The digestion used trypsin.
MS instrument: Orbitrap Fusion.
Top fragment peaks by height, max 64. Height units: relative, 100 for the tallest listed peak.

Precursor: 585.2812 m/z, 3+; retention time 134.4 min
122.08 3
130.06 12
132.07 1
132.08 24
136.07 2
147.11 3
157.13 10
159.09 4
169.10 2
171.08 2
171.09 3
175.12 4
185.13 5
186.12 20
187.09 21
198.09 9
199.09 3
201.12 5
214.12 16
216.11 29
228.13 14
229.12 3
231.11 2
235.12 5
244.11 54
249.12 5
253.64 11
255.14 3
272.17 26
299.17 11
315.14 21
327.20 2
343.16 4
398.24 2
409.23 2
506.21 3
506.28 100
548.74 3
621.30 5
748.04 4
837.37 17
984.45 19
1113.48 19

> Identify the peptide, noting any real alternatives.
- GWALNVEFTDDPHPR - almost certain

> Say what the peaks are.
506.28 is y(4), 244.11 is b(2), 216.11 is a(2), 272.17 is y(2), 315.14 is b(3), 186.12 is int(NV-CO), 984.45 is y(8), 1113.48 is y(9), 837.37 is y(7), 214.12 is int(NV), 228.13 is int(LN), 253.64 is y(4)^2+, 299.17 is int(ALN), 157.13 is int(AL-CO), 249.12 is int(FT), 621.30 is y(5), 185.13 is int(AL), 201.12 is int(VE-CO), 235.12 is int(PH), 343.16 is int(NVE), 175.12 is y(1), 159.09 is immonium W, 255.14 is y(2)-NH3, 229.12 is int(VE), 327.20 is int(LNV), 409.23 is y(3), 231.11 is int(FT-H2O)

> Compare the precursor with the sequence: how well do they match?
Calculation gives m/z 585.2813, hence an error of -0.1 ppm.

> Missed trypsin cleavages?
Missed cleavages: none.

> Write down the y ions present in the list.
y1, y2, y3, y4, y5, y7, y8 and y9.

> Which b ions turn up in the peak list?
b2 and b3.